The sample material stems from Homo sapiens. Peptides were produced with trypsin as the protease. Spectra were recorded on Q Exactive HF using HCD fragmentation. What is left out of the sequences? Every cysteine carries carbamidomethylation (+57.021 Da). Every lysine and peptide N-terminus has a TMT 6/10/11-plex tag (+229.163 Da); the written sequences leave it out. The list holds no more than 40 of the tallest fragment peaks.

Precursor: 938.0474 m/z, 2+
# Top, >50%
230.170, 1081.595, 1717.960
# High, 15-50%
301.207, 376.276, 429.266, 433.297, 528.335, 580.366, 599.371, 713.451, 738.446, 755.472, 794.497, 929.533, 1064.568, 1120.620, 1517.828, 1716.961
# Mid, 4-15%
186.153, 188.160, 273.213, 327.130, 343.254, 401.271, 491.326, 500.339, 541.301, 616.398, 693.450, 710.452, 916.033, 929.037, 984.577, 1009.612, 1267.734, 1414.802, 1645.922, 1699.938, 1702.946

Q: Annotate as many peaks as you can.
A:
- 376.276: y1
- 433.297: y2
- 580.366: y3
- 693.450: y4
- 794.497: y5
- 1120.620: y9
- 301.207: b1
- 429.266: b2
- 528.335: b3
- 599.371: b4
- 755.472: b5
- 1081.595: b9
- 541.301: b9(2+)
- 738.446: b5-17
- 1064.568: b9-17
- 273.213: a1
- 401.271: a2
- 500.339: a3
- 929.037: precursor-18(2+)
- 929.533: precursor-17(2+)
- 327.130: int. PGGD
- 230.170: intact tag

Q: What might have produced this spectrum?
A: AQVARPGGDTIFGK (prob. 0.99)

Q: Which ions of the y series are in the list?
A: y1, y2, y3, y4, y5 and y9.

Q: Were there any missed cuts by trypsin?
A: Missed sites: 0.

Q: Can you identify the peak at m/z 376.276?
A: Peak at m/z 376.276, assigned y1: the last residue (K), charge 1+.

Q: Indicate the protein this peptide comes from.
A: Adenosine 5'-monophosphoramidase HINT1 (HINT1, P49773), residues 8 to 21.